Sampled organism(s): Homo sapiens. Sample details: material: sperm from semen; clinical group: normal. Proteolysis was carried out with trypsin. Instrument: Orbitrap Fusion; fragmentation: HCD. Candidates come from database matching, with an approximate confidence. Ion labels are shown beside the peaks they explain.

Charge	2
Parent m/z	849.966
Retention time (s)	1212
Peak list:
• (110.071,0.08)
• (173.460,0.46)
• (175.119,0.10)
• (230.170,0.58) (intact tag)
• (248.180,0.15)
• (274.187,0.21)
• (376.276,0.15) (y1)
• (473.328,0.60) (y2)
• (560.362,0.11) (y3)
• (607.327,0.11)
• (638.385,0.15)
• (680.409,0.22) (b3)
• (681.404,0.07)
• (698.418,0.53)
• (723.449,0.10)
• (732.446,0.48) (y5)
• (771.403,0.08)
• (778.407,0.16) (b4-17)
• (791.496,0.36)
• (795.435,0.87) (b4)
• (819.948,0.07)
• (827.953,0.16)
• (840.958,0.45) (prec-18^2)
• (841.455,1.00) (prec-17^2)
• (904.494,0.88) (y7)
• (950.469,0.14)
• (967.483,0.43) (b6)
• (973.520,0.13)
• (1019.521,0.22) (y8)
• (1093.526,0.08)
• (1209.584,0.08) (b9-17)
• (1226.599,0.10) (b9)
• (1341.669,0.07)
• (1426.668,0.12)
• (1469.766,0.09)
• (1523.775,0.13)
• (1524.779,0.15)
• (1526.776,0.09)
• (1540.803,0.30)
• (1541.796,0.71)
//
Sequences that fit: {"[+229.1629]-FFRN[+0.9840]GDTASPK[+229.1629]": 0.99}
Monoisotopic mass: 1697.9143 Da
Intensity explained: 58%
Bonds covered: 6 of 10
From protein: Protein disulfide-isomerase (P4HB, P07237)
Taxon: Homo sapiens